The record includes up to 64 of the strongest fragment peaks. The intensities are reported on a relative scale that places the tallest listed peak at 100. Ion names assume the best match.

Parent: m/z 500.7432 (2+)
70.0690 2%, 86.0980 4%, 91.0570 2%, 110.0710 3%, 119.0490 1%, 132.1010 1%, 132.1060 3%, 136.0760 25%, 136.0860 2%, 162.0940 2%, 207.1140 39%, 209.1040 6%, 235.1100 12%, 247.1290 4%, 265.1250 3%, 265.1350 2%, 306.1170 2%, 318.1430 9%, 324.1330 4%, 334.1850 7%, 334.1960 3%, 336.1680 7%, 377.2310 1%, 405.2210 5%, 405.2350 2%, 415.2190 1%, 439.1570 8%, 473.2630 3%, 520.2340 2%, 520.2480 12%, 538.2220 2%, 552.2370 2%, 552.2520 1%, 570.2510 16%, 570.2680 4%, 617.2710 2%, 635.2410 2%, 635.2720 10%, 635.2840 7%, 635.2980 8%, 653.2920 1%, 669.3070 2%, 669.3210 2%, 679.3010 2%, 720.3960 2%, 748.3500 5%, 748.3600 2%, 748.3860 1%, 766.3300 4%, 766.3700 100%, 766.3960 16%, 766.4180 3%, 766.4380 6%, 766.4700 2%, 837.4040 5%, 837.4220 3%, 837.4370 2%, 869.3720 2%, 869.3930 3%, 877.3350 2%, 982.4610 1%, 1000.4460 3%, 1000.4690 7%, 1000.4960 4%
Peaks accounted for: {"y1 +L": 132.1010, "y2 +D": 247.1290, "y5 +HAD": 570.2510, "y6 +V": 669.3210, "y7 +P": 766.3700, "y8 +A": 837.4040, "b2 +YA": 235.1100, "b8": 869.3720, "y5-H2O": 552.2370, "y7-H2O": 748.3600, "a2": 207.1140, "precursor": 1000.4690, "internal HA": 209.1040, "internal PVH": 334.1850, "internal APVH": 405.2210, "internal HADD": 439.1570, "internal PVHAD": 520.2480, "internal PVHADD": 635.2720, "Imm-L/I": 86.0980, "Imm-H": 110.0710, "Imm-Y": 136.0760}
Possible sequences:
1. YAPVHADDL, probability 99%
Modified residues: none
Molecular formula: C45H65N11O15
Mass error: +5.7 ppm
Share of listed intensity explained: 66%
Backbone bonds with an ion: 6 of 8
Protein's organism: Homo sapiens
Measured neutral mass: 999.472 Da

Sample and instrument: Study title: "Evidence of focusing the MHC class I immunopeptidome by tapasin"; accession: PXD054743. Taxonomy: Homo sapiens. Conditions of this sample: strain: LCL 721.220; material: B-lymphoblast cell line; genotype: HLA-B*44:05 with tapasin; extract: MHC class I immunoaffinity purified peptides, acid eluted; fraction: 2. The peptides went into the measurement without being digested by a protease. Instrument: TripleTOF 5600.